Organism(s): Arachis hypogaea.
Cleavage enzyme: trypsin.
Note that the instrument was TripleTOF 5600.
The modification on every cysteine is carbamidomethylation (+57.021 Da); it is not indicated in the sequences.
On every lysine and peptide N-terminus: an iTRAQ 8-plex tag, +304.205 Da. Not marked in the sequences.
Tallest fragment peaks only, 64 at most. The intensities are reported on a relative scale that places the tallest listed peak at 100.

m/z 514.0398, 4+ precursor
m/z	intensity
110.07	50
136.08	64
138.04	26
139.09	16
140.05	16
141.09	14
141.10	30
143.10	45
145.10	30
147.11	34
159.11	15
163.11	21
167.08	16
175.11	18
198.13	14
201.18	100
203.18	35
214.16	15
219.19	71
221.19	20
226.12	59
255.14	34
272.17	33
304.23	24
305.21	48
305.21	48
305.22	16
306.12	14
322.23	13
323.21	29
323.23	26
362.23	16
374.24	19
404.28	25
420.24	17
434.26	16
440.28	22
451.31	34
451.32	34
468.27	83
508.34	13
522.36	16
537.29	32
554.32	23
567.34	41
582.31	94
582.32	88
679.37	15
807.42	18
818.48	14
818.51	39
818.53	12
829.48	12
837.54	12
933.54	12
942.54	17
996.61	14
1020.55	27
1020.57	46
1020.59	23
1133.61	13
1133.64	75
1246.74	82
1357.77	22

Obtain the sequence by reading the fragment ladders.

The precursor sits at m/z 514.0398 with charge 4+, so the neutral mass is 2052.130 Da.

y series | from C-terminus | start H2O + H+ (19.018):
y2 272.17: +253.15 = a gap consistent with P + R
y4 818.51: +546.34 = a gap consistent with K(+304.21) + N
y5 933.54: +115.03 = D
y6 1020.57: +87.03 = S
y7 1133.64: +113.07 = L/I
y8 1246.74: +113.10 = L/I
From: last y ion; to: whole peptide (MH+); difference: 806.40 = an unresolved gap

b series read N-terminus first; origin at a proton (1.007):
b1 468.27: +467.26 = Y with the terminal +304.21
b2 582.32: +114.05 = N
b3 679.37: +97.05 = P
b4 807.42: +128.05 = Q

That gives YNPQLLSD<gap 546.34><gap 253.15>; these steps do not settle the rest. Any L could be I.

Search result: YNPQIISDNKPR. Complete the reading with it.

Gap 546.34 -> NK[+304.2054] (546.343)
Gap 253.15 -> PR (253.154)
The peptide's calculated mass is 2052.158 Da.

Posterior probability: 99%
Identified fragments:
m/z 272.17: y2
m/z 818.51: y4
m/z 933.54: y5
m/z 1020.57: y6
m/z 1133.64: y7
m/z 567.34: y7^2
m/z 1246.74: y8
m/z 468.27: b1
m/z 582.32: b2
m/z 679.37: b3
m/z 807.42: b4
m/z 255.14: y2-NH3
m/z 1357.77: y9-NH3
m/z 440.28: a1
m/z 554.32: a2
m/z 136.08: imm Y
m/z 305.21: tag ion